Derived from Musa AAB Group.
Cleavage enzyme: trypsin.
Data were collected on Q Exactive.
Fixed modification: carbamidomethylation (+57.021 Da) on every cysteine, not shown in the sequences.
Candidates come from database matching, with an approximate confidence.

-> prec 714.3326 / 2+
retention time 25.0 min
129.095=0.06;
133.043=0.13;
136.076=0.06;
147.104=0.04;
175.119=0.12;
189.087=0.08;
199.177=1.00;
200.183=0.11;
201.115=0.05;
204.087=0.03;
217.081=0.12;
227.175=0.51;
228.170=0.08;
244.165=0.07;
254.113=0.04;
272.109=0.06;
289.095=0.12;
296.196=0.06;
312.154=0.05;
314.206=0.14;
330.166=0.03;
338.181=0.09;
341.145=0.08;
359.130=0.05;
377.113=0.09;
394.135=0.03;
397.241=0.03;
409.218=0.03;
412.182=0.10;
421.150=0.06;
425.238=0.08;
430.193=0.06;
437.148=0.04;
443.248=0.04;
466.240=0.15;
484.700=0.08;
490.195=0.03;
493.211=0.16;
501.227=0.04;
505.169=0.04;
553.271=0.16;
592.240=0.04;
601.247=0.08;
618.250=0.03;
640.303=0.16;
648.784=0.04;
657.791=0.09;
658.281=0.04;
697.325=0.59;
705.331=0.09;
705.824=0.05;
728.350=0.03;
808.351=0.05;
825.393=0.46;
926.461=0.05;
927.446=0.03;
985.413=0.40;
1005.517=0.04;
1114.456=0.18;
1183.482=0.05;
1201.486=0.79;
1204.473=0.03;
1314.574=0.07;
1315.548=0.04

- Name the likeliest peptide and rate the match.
  ILSECQGSSGAYR
Conf.: 0.99

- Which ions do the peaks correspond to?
  * 175.119 = y1
* 338.181 = y2
* 409.218 = y3
* 466.240 = y4
* 553.271 = y5
* 640.303 = y6
* 697.325 = y7
* 985.413 = y9
* 493.211 = y9++
* 1114.456 = y10
* 1201.486 = y11
* 601.247 = y11++
* 1314.574 = y12
* 657.791 = y12++
* 227.175 = b2
* 314.206 = b3
* 443.248 = b4
* 808.351 = y8-NH3
* 484.700 = y9-NH3++
* 1183.482 = y11-H2O
* 592.240 = y11-H2O++
* 648.784 = y12-H2O++
* 296.196 = b3-H2O
* 425.238 = b4-H2O
* 199.177 = a2
* 705.331 = precursor-H2O++
* 705.824 = precursor-NH3++
* 189.087 = int. SE-CO
* 217.081 = int. SE
* 289.095 = int. CQ
* 312.154 = int. LSE-H2O
* 330.166 = int. LSE
* 377.113 = int. SEC
* 490.195 = int. LSEC
* 505.169 = int. SECQ
* 133.043 = Imm-C(cam)
* 136.076 = Imm-Y
* 200.183 = a2 13C